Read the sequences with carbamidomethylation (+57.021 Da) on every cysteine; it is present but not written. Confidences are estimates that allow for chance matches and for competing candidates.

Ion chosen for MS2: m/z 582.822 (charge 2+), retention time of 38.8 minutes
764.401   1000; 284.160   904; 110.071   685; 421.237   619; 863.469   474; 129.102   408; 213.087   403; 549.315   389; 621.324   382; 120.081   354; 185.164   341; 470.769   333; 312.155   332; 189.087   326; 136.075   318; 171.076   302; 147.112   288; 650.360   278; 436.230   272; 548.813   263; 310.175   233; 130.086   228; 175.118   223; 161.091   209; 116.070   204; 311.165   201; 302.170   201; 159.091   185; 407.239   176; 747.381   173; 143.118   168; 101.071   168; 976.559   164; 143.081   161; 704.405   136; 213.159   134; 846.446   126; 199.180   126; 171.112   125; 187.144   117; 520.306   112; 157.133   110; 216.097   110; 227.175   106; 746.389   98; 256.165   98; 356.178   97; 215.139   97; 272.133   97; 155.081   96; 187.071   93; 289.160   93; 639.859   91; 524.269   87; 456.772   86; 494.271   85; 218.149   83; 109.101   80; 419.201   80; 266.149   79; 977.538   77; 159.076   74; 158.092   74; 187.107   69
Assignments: 764.401 y6, 284.160 b3-H2O, 863.469 y7, 549.315 y4, 120.081 immonium F, 185.164 int(LV-CO), 189.087 b2, 171.076 b2-H2O, 650.360 y5, 436.230 y3, 175.118 y1, 161.091 a2, 302.170 b3, 747.381 y6-NH3, 976.559 y8, 213.159 int(LV), 846.446 y7-NH3, 187.144 int(TL-CO), 216.097 int(NT), 746.389 y6-H2O, 215.139 int(TL), 272.133 y2-NH3, 289.160 y2, 419.201 y3-NH3, 158.092 y1-NH3
Best hit: STLVNTLFNR
Confidence: almost certain
Mods: none
Chemical formula: C51H85N15O16
Intensity explained: 46%
Bond coverage: 8 of 9
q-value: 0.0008
Protein match: Septin (DASC09_051710, A0AAV5QTF7)
Location: 100-109
Neutral mass: 1163.629 Da

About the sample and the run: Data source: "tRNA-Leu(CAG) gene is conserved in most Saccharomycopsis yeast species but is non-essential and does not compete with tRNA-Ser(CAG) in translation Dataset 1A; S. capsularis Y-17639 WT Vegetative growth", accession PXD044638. Sample origin: Saccharomycopsis capsularis. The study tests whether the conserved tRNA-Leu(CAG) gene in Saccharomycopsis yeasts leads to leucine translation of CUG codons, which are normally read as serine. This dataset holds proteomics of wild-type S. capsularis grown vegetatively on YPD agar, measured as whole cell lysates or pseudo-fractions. The sample: strain: NRRL Y-17639; genotype: wild type; material: cells; medium: YPD agar; time: vegetative growth, 3 days. Digest: trypsin. These are HCD spectra acquired on Q Exactive.